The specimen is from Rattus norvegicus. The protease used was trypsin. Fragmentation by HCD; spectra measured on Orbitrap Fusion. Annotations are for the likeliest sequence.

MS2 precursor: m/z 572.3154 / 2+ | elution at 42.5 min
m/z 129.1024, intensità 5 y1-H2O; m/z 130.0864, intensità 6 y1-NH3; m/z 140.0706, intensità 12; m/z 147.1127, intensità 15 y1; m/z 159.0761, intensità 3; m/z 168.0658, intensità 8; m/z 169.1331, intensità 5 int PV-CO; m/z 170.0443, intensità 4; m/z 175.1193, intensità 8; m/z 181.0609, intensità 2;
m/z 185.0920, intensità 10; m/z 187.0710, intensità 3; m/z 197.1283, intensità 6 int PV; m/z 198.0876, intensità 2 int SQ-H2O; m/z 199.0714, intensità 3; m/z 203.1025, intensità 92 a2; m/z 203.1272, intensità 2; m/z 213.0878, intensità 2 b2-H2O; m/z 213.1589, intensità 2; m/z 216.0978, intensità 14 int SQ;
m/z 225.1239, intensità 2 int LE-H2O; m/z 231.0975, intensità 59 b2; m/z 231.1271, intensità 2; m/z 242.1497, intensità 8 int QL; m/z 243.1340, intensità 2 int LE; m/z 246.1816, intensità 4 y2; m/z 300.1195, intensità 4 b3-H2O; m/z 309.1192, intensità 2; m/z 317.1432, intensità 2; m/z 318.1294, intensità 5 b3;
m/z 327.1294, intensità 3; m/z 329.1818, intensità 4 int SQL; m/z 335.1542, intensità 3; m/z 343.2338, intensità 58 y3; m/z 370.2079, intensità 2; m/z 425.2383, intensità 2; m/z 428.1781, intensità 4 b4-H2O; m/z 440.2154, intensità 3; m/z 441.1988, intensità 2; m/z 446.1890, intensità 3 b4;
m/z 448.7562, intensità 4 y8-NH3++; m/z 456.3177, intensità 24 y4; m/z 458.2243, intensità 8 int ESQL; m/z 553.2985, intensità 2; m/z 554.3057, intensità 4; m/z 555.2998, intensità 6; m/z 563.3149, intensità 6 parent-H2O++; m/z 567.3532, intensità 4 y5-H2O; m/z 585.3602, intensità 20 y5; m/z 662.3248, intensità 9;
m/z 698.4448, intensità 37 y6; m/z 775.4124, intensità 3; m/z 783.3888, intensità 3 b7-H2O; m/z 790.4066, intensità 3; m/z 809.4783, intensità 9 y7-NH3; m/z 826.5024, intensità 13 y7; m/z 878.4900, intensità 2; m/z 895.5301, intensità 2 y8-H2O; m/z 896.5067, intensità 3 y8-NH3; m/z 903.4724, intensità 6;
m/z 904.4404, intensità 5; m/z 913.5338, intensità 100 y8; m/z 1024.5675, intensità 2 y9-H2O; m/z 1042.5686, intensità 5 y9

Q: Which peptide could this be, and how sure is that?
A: TESQLELPVK (confident, 99%)

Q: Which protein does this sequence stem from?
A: Integrin subunit alpha D (Itgam, A0A0G2K4L8), residues 913 to 922 (other genes whose proteins hold it: 1).

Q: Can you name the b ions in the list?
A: b2, b3 and b4.